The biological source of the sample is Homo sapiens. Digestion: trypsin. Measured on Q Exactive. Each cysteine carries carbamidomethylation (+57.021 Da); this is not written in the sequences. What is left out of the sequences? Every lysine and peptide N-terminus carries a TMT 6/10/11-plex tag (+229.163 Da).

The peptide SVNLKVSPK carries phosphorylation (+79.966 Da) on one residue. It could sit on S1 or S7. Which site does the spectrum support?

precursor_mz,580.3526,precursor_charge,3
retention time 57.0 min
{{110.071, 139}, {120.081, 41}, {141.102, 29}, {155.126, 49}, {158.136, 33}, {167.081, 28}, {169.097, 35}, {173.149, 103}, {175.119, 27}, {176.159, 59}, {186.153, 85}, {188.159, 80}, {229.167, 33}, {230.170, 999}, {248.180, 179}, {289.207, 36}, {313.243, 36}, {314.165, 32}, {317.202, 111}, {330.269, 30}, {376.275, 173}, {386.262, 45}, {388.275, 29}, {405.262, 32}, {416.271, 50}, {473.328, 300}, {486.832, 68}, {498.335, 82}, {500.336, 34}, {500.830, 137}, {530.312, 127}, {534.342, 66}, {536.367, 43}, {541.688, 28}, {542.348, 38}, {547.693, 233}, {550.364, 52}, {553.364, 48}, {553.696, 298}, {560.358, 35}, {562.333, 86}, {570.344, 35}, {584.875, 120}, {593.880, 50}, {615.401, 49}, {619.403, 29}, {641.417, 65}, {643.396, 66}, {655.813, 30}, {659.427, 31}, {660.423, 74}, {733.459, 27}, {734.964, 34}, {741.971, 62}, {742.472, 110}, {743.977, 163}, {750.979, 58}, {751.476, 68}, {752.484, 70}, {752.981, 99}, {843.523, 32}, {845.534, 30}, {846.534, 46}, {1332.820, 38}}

The answer is S7, corresponding to SVNLKVS(ph)PK. What is seen for b(1) at 317.202, b(5)^2+ at 500.830 and b(3) at 530.312 fits S7 and does not fit S1.

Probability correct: 99%
Explained peaks: 230.170: intact tag, 473.328: y(2), 547.693: precursor-H3PO4^3+, 376.275: y(1), 500.830: b(5)^2+, 530.312: b(3), 584.875: b(7)-H3PO4^2+, 317.202: b(1), 643.396: b(4), 641.417: y(4)-H3PO4, 550.364: b(6)^2+, 416.271: b(2), 615.401: a(4), 542.348: y(3)-H3PO4, 289.207: a(1), 388.275: a(2)